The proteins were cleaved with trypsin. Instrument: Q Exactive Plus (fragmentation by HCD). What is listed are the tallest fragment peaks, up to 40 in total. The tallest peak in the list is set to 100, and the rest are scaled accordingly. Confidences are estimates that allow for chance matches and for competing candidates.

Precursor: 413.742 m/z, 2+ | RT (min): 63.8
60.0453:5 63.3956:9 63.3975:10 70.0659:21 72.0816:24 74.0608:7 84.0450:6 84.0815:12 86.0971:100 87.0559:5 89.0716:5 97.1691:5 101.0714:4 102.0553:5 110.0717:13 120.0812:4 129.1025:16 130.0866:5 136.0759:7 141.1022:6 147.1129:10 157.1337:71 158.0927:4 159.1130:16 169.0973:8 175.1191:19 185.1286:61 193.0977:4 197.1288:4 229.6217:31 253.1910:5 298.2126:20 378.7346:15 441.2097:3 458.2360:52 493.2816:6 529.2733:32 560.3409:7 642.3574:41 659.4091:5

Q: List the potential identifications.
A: ALLAPADR
Conf.: 98%
Alternatives: none found

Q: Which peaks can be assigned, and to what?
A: y1+ at 175.1191; y4+ at 458.2360; y4++ at 229.6217; y5+ at 529.2733; y6+ at 642.3574; b2+ at 185.1286; b3+ at 298.2126; y1-NH3+ at 158.0927; y4-NH3+ at 441.2097; a2+ at 157.1337; int(AP-CO) at 141.1022; int(AP) at 169.0973; immonium P at 70.0659; immonium L/I at 86.0971

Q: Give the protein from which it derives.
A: Protein purity of essence (poe, Q9VLT5), residues 5208 to 5215.